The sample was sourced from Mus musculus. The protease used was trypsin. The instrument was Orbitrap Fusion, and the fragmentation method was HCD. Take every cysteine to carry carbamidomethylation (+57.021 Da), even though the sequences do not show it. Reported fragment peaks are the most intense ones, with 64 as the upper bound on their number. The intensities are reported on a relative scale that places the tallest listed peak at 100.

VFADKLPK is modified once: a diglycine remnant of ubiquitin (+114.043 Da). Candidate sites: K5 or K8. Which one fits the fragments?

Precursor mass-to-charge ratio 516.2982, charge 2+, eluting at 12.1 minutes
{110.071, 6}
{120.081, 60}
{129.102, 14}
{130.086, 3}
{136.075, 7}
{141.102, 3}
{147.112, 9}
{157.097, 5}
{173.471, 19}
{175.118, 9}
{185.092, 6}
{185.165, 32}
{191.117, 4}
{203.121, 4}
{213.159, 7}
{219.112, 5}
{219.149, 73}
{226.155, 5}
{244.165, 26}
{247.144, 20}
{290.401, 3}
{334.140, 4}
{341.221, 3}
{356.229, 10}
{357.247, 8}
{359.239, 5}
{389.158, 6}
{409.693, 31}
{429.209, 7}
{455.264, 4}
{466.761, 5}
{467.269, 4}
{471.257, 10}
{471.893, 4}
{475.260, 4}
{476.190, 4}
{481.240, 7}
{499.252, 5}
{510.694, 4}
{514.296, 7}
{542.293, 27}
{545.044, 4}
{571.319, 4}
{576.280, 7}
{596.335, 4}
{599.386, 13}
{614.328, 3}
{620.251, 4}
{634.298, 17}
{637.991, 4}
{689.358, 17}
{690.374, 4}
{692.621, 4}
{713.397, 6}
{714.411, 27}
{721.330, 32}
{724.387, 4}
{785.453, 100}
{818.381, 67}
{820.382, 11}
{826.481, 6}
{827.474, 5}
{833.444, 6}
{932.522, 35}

The ion evidence from y1 at 147.112, y2 at 244.165 and y3 at 357.247 matches a modified K5 and not a modification on K8. It sits on K5: VFADK[GG]LPK.

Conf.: almost certain
Peak labels: 120.08 -> imm F; 129.10 -> y1-H2O; 130.09 -> y1-NH3; 147.11 -> y1; 191.12 -> internal FA-CO; 219.11 -> internal FA; 219.15 -> a2; 226.16 -> y2-H2O; 244.17 -> y2; 247.14 -> b2; 334.14 -> internal FAD; 356.23 -> internal K[GG]L; 357.25 -> y3; 429.21 -> internal ADK[GG]; 466.76 -> y7²⁺; 471.26 -> internal DK[GG]L; 542.29 -> internal ADK[GG]L; 576.28 -> internal FADK[GG]; 599.39 -> y4; 714.41 -> y5; 785.45 -> y6; 932.52 -> y7